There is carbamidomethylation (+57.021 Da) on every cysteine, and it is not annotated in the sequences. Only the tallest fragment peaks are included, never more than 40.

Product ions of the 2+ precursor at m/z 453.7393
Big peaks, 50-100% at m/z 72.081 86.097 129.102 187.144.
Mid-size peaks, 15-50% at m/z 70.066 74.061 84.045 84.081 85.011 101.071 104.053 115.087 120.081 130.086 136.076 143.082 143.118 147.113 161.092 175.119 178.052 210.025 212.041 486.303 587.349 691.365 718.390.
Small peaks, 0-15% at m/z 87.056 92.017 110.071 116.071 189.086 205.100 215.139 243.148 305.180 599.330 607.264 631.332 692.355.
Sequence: STMTPTLR
How sure: 95%
Elemental formula: C37H67N11O13S; Calculated mass: 905.4641 Da; Matched intensity: 34%; Bond coverage: 4 of 7; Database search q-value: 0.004; Protein's organism: Drosophila melanogaster; Residues whose order the peaks leave open: S1-T2, P5-L7
Marked peaks:
- imm(P), 70.066
- imm(T), 74.061
- imm(L/I), 86.097
- imm(M), 104.053
- a2, 161.092
- y1, 175.119
- b2, 189.086
- y4, 486.303
- y5, 587.349
- y6, 718.390

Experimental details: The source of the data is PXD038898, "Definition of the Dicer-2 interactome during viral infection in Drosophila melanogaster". Sampled organism(s): Drosophila melanogaster. Sample conditions: material: whole adult flies; extract: anti-GFP immunoprecipitate. The digesting enzyme was trypsin. Which instrument? Q Exactive.